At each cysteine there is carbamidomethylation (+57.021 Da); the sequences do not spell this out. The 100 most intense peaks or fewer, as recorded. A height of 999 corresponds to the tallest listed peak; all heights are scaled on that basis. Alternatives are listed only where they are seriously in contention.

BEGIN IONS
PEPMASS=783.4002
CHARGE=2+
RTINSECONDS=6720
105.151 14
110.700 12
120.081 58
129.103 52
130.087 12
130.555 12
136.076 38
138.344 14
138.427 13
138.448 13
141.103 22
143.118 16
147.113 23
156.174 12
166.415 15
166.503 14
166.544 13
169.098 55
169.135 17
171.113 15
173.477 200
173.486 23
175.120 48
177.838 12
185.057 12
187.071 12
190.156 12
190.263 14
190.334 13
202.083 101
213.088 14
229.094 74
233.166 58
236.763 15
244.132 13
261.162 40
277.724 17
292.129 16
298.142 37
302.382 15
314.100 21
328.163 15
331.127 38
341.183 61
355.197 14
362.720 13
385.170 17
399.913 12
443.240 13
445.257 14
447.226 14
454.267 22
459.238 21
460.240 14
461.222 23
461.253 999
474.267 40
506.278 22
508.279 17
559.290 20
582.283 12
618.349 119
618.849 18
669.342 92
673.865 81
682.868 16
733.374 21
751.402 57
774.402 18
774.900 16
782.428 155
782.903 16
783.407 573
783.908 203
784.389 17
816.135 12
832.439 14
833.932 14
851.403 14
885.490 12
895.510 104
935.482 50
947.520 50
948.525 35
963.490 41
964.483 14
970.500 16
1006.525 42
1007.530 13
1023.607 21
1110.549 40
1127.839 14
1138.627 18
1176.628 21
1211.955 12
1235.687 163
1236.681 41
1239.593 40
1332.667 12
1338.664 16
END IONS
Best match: SNEPDKIIYSMIR
Certainty: secure
Chemical formula: C68H112N18O22S
Monoisotopic mass: 1564.7919 Da
Precursor error: -3.9 ppm
Share of listed intensity explained: 38%
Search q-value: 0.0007
Protein's organism: Nitratidesulfovibrio vulgaris
Fragment annotation: 783.41 -> precursor 2+, 783.91 -> precursor 2+ 13C, 1235.69 -> y10, 618.35 -> y10 2+, 895.51 -> y7, 202.08 -> b2, 669.34 -> y5, 673.87 -> y11-H2O 2+, 341.18 -> internal-PDK, 175.12 -> y1, 1236.68 -> y10 13C, 136.08 -> imm(Y), 331.13 -> b3, 454.27 -> internal-PDKI, 506.28 -> y4, 314.10 -> b3-NH3, 1023.61 -> y8, 774.40 -> precursor-H2O 2+, 1138.63 -> y9, 618.85 -> y10 2+ 13C, 682.87 -> y11 2+, 774.90 -> precursor-H2O 2+ 13C, 185.06 -> b2-NH3
Probable co-eluting peptide: NNVEFMVADEASLK/2 at m/z 783.88, with 147.11 -> y1, 229.09 -> b2, 328.16 -> b3, 733.37 -> y7, 963.49 -> y9, 1110.55 -> y10, 1239.59 -> y11, 1338.66 -> y12

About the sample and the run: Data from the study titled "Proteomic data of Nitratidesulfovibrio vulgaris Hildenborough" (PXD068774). Taxonomy: Nitratidesulfovibrio vulgaris str. Hildenborough. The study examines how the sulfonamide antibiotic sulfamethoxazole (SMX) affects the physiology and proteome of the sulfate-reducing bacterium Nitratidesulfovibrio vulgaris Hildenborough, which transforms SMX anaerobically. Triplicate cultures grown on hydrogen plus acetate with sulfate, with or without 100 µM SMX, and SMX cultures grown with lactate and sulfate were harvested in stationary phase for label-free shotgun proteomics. Recorded for this sample: strain: Hildenborough DSM 644; material: whole cell pellet; treatment: no sulfamethoxazole; dose: 0 µM; medium: hydrogen, acetate, sulfate; time: day 31, late stationary phase; extract: tryptic digest of crude extract. Digestion was done with trypsin. The mass spectrometer used was Orbitrap Fusion, with HCD as the fragmentation method.